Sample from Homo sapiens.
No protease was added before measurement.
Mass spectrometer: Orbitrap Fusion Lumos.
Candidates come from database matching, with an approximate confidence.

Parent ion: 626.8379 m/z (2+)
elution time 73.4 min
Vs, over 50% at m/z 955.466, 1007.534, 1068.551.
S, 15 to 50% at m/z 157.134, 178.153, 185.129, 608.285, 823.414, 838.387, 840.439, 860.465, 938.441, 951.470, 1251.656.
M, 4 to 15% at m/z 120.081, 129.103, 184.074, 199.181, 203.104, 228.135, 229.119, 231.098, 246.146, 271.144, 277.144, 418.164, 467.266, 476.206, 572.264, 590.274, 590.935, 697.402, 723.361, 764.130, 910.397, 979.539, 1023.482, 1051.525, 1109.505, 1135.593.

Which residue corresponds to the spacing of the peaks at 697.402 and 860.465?
A gap of 163.063 fits tyrosine (Y), residue mass 163.063.

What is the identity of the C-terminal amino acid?
V, that is, valine.

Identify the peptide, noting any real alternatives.
  ALIDQRYFQV (prob. 0.99)

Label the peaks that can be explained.
1068.551 -> y8+; 955.466 -> y7+; 1007.534 -> b8+; 157.134 -> a2+; 840.439 -> y6+; 185.129 -> b2+; 938.441 -> y7-NH3+; 823.414 -> y6-NH3+; 860.465 -> b7+; 1135.593 -> b9+; 228.135 -> y2-H2O+; 1051.525 -> y8-NH3+; 979.539 -> a8+; 697.402 -> b6+; 120.081 -> immonium F; 229.119 -> y2-NH3+; 246.146 -> y2+

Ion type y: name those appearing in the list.
y2, y6, y7 and y8.

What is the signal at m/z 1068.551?
m/z: 1068.551 | Ion: y8+ | Description: the last 8 residues (IDQRYFQV), charge 1+

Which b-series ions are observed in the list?
b2, b6, b7, b8 and b9.